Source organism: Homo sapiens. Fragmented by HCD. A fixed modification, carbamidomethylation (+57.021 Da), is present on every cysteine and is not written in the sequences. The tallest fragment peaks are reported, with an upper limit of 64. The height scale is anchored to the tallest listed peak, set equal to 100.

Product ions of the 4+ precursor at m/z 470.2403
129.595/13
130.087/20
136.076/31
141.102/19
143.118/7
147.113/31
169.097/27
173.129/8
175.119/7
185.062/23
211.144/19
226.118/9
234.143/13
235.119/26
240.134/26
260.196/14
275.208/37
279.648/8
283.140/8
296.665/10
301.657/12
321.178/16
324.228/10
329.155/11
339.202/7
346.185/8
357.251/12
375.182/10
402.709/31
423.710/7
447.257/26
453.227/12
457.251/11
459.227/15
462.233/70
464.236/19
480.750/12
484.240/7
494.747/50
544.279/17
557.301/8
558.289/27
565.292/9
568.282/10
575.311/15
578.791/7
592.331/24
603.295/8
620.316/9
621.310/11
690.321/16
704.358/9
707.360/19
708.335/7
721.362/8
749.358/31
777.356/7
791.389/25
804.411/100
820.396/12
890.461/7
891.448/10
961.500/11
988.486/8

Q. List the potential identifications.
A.
  GRDKYEPAAVSEQGDKK (prob. 99%)

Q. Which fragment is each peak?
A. 147.113 [y(1) +K] | 275.208 [y(2) +K] | 447.257 [y(4) +GD] | 575.311 [y(5) +Q] | 704.358 [y(6) +E] | 791.389 [y(7) +S] | 890.461 [y(8) +V] | 961.500 [y(9) +A] | 565.292 [y(11)^2+ +PA] | 329.155 [b(3) +GRD] | 457.251 [b(4) +K] | 620.316 [b(5) +Y] | 749.358 [b(6) +E] | 375.182 [b(6)^2+] | 423.710 [b(7)^2+ +P] | 459.227 [b(8)^2+ +A] | 988.486 [b(9) +A] | 494.747 [b(9)^2+] | 544.279 [b(10)^2+ +V] | 130.087 [y(1)-NH3] | 129.595 [y(2)-NH3^2+] | 557.301 [y(5)-H2O] | 558.289 [y(5)-NH3] | 279.648 [y(5)-NH3^2+] | 621.310 [y(12)-NH3^2+] | 603.295 [b(5)-NH3] | 301.657 [b(5)-H2O^2+] | 578.791 [b(11)-H2O^2+] | 721.362 [a(6)] | 141.102 [PA-CO internal] | 169.097 [PA internal] | 240.134 [PAA internal] | 339.202 [PAAV internal] | 136.076 [Imm-Y]

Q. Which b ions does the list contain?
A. b3, b4, b5, b6, b7, b8, b9 and b10.

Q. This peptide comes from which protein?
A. Sodium/potassium-transporting ATPase subunit alpha-1 (ATP1A1, P05023), residues 6 to 22.

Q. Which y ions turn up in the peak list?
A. y1, y2, y4, y5, y6, y7, y8, y9 and y11.